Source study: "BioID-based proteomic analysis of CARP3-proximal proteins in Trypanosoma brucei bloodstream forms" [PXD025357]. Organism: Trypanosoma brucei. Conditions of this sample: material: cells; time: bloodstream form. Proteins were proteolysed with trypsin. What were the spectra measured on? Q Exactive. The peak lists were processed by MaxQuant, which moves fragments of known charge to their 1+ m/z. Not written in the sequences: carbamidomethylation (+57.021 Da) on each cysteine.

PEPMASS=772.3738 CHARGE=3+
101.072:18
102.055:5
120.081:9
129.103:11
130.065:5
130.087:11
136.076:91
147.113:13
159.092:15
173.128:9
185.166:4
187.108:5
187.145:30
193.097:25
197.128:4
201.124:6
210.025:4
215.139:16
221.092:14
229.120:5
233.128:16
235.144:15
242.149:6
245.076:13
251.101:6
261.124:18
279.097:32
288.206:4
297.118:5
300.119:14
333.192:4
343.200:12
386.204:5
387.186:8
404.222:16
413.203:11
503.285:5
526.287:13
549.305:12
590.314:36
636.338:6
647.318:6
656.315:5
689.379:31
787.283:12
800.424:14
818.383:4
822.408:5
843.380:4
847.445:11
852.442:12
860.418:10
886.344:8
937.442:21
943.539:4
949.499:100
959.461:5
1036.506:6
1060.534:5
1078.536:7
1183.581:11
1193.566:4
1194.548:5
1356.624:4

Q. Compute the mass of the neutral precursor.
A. Evaluating 3 × (m/z − 1.00728) gives 2314.100 Da.

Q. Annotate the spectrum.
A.
147.11 y1 +K
404.22 y3 +QE
503.29 y4 +V
590.31 y5 +S
689.38 y6 +V
852.44 y7 +Y
949.50 y8 +P
1078.54 y9 +E
1193.57 y10 +D
1356.62 y11 +Y
221.09 b2 +GY
860.42 b8
129.10 y1-H2O
130.09 y1-NH3
386.20 y3-H2O
387.19 y3-NH3
1060.53 y9-H2O
843.38 b8-NH3
193.10 a2
187.11 internal-VS
201.12 internal-DL-CO
229.12 internal-DL
233.13 internal-PY-CO
245.08 internal-DE
251.10 internal-YD-CO
261.12 internal-PY
279.10 internal-YD
300.12 internal-PSD
413.20 internal-PSDL
526.29 internal-PSDLL
101.07 imm Q
102.06 imm E
136.08 imm Y

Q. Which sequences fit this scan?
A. GYNPSDLLVYDEPYVSVQEK, very high

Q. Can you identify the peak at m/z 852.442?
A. m/z 852.442 is labelled y7, which refers to the last 7 residues (YVSVQEK), charge 1+.

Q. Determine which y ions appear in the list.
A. y1, y3, y4, y5, y6, y7, y8, y9, y10 and y11.

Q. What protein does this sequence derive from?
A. Flagellum targeting protein kharon1 (Tb10.6k15.1500, Q38A80), residues 327 to 346.

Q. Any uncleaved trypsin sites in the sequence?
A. None were missed.